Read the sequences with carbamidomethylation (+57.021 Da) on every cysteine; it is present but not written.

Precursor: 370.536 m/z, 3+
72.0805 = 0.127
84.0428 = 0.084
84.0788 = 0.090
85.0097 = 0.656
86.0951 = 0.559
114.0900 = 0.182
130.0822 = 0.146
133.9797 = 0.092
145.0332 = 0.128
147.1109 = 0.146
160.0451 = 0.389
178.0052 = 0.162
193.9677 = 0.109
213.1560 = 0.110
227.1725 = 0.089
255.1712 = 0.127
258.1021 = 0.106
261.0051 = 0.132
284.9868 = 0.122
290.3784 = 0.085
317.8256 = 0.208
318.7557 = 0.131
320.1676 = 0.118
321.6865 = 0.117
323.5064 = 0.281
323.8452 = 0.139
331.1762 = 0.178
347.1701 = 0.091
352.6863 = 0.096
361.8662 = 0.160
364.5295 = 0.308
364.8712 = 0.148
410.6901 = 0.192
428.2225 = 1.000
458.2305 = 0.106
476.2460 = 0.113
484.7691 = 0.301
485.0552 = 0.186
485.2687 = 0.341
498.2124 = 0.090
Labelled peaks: 147.1109 y1, 331.1762 y5++, 428.2225 y7++, 484.7691 y8++, 255.1712 b2, 476.2460 y8-NH3++, 114.0900 a1, 227.1725 a2, 364.5295 prec-H2O+++, 86.0951 immonium L/I, 485.2687 y8++ M+1
Proposed sequence: [Formyl]-ILGHKEEQK (50%)
Neutral mass: 1108.586 Da

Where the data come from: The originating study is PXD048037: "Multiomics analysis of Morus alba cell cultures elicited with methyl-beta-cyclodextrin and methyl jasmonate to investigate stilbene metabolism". Origin (species): Morus alba. Morus alba cell suspension cultures were elicited with methyl-beta-cyclodextrin plus methyl jasmonate to study stilbene biosynthesis. Elicited and control cultures were sampled over a time course, and label-free proteomics was run at 24, 48 and 72 hours alongside RNA-seq used to reannotate the genome. Conditions of this sample: material: suspension culture cells; extract: total protein, phenol extraction, tryptic digest; time: 24 h. Proteins were subjected to digestion with trypsin. Instrument: 6550 iFunnel Q-TOF LC/MS; fragmentation: CID.